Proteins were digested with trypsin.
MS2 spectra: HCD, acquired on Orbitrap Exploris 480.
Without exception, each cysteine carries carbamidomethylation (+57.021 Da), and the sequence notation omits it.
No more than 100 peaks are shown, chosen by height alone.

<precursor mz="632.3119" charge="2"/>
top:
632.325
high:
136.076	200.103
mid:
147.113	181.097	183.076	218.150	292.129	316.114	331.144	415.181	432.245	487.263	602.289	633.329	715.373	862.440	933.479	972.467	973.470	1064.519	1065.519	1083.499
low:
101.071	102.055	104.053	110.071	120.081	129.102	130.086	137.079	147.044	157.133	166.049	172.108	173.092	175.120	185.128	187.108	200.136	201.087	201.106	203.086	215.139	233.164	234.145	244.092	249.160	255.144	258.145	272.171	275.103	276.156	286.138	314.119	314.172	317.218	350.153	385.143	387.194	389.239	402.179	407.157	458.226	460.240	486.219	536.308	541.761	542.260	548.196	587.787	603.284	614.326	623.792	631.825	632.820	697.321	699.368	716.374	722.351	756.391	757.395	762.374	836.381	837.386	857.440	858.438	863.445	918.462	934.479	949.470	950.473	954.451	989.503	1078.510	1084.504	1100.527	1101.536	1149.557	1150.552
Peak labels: 101.071 [Q immonium] | 104.053 [M immonium] | 120.081 [F immonium] | 172.108 [a2] | 175.120 [y1] | 183.076 [b2-NH3] | 200.103 [b2] | 201.106 [b2 iso1] | 255.144 [y2-NH3] | 272.171 [y2] | 314.119 [b3-NH3] | 331.144 [b3] | 350.153 [internal-MAF] | 402.179 [b4] | 487.263 [y4] | 587.787 [y10-H2O++] | 602.289 [y5] | 623.792 [prec-NH3++] | 715.373 [y6] | 716.374 [y6 iso1] | 862.440 [y7] | 863.445 [y7 iso1] | 933.479 [y8] | 934.479 [y8 iso1] | 1064.519 [y9] | 1065.519 [y9 iso1]
Assignment: AQMAFIDTNPR
Reliability: 0.99
Also possible: none found
Mods: none | Molecular formula: C54H86N16O17S | Calculated monoisotopic mass: 1262.6078 Da | Mass error: +1.2 ppm | Bond coverage: 8 of 10 | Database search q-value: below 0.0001 | Measured neutral mass: 1262.609 Da | Stretches of unproven order: A1-Q2, T8-N9
Apparently also in the isolation window: YQDTGYFLEK (2+), giving 147.113 [y1] | 276.156 [y2] | 292.129 [b2] | 389.239 [y3] | 407.157 [b3] | 536.308 [y4] | 699.368 [y5] | 756.391 [y6] | 857.440 [y7] | 972.467 [y8] | 1100.527 [y9]